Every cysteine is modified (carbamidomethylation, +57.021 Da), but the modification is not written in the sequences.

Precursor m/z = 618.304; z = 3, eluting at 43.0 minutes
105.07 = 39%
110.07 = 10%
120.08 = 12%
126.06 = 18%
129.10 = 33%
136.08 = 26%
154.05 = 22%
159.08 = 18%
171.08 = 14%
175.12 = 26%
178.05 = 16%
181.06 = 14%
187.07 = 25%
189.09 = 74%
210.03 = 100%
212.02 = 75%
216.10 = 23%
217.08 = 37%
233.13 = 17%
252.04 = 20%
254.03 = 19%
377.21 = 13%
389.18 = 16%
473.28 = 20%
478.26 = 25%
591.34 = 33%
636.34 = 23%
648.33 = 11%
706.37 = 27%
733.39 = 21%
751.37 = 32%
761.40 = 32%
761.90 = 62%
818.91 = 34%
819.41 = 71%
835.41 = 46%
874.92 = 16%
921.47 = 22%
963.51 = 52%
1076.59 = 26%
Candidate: SQDGPYQ[Deamidated]IKEDITTTR, 85%; SQ[Deamidated]DGPYQIKEDITTTR, 5%
Mods: deamidation on Q7
Chemical formula: C78H125N21O31
Intensity explained: 38%
Stretches of unproven order: S1-Q2, P5-Q7
Fragment ions (top candidate):
* 136.08 = immonium Y
* 175.12 = y1
* 216.10 = b2
* 377.21 = y3
* 478.26 = y4
* 591.34 = y5
* 706.37 = y6
* 733.39 = y12 2+
* 761.90 = y13 2+
* 819.41 = y14 2+
* 835.41 = y7
* 874.92 = y15-NH3 2+
* 963.51 = y8
* 1076.59 = y9

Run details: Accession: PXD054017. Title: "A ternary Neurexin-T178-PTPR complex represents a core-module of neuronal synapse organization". The study's record names Mus musculus and Rattus norvegicus. Proteins were subjected to digestion with trypsin.